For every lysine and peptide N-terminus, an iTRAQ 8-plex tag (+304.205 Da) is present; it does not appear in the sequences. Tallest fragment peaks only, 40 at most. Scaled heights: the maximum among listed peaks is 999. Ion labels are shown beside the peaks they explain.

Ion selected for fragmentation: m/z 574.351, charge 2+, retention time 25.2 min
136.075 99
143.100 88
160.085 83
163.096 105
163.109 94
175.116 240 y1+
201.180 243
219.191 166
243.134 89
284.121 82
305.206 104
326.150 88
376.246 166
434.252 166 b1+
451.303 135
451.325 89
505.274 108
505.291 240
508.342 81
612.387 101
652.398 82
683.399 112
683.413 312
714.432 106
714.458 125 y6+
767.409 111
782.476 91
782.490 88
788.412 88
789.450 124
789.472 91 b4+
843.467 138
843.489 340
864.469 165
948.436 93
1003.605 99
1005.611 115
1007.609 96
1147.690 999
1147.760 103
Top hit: EILEIAR - 0.70; ELIELAR - 0.10; EIIEIAR - 0.10
Mass alone cannot separate the I and L versions.
Measured neutral mass: 1146.687 Da

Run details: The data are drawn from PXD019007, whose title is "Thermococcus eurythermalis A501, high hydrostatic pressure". The biological source of the sample is Thermococcus eurythermalis. Cells lysed in urea/thiourea/CHAPS, reduced, alkylated, acetone precipitated, trypsin digested, 8-plex iTRAQ labelled, pooled, SCX fractionated into 20 fractions; nano-LC C18 35 min gradient, TripleTOF 5600 IDA. Conditions of this sample: strain: A501; material: cells; medium: Thermococcales rich medium; genome: CP008887-CP008888. For digestion, trypsin was used. Note that the instrument was TripleTOF 5600.